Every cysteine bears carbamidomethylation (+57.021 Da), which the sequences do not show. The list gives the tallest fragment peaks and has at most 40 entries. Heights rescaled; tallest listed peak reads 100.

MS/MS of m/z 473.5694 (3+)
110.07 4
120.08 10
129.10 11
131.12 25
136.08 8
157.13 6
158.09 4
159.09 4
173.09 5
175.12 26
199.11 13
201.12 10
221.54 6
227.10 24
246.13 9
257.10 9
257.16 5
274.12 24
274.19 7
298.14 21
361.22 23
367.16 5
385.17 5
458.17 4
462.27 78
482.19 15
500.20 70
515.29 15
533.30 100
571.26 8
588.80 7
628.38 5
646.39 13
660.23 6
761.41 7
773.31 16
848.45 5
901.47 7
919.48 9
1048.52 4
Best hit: LCPEASDIATSVR, 99%
Precursor error: -0.5 ppm; Protein's organism: Homo sapiens; Observed mass: 1417.686 Da; Order not shown by the fragments: L1-C2
Fragment annotation: 533.30: y5, 462.27: y4, 500.20: internal PEASD, 175.12: y1, 274.12: b2, 227.10: internal PE, 361.22: y3, 298.14: internal PEA, 773.31: b7, 515.29: y5-H2O, 646.39: y6, 199.11: internal PE-CO, 919.48: y9, 246.13: a2, 571.26: b5, 901.47: y9-H2O, 761.41: y7, 274.19: y2, 848.45: y8, 257.16: y2-NH3, 173.09: internal AT, 385.17: internal PEAS, 628.38: y6-H2O, 158.09: y1-NH3, 1048.52: y10, 458.17: internal CPEA

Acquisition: The sample analysed here came from Homo sapiens. The sample: material: bladder tissue; method: LC-MS/MS, Q Exactive HF. The protein sample was treated with trypsin for digestion. Acquired with HCD fragmentation.